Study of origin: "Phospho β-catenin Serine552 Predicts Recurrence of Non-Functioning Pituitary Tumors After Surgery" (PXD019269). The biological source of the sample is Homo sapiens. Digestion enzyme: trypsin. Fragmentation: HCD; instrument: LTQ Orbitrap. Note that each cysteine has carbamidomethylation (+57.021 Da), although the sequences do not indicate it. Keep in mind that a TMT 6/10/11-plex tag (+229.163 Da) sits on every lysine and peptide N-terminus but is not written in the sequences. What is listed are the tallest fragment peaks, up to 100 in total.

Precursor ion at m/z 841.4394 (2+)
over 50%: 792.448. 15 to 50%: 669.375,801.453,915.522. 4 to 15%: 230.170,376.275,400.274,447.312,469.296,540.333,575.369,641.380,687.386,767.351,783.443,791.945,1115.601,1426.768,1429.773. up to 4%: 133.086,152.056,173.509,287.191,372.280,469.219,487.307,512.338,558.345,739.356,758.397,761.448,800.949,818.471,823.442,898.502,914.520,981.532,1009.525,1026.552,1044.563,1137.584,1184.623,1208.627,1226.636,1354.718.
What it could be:
* GLS[Phospho]AEPGWQAK	99%
Elemental formula: C67[13C]8H119N16[15N]2O23P
Theoretical neutral mass: 1680.8642 Da
Matched intensity: 74%
Cleavages seen: 10 of 10
Protein match: Chromogranin-A (CHGA, P10645)
Residues: 216-226
Observed mass: 1680.864 Da
Order not fixed by the main ion series: none
What each peak is: 792.448 is precursor-H3PO4++, 915.522 is y(6)+, 669.375 is b(5)-H3PO4+, 230.170 is whole tag, 469.296 is b(3)-H3PO4+, 376.275 is y(1)+, 447.312 is y(2)+, 540.333 is b(4)-H3PO4+, 767.351 is b(5)+, 575.369 is y(3)+, 400.274 is b(2)+, 1115.601 is y(8)+, 287.191 is b(1)+, 372.280 is a(2)+, 1184.623 is y(9)-H3PO4+, 1137.584 is b(9)-H3PO4+, 1044.563 is y(7)+, 1026.552 is y(7)-H2O+, 1208.627 is b(10)-H3PO4+, 1009.525 is b(8)-H3PO4+, 823.442 is b(7)-H3PO4+, 558.345 is y(3)-NH3+, 818.471 is y(5)+, 761.448 is y(4)+, 469.219 is PGWQ internal, 739.356 is a(5)+, 898.502 is y(6)-NH3+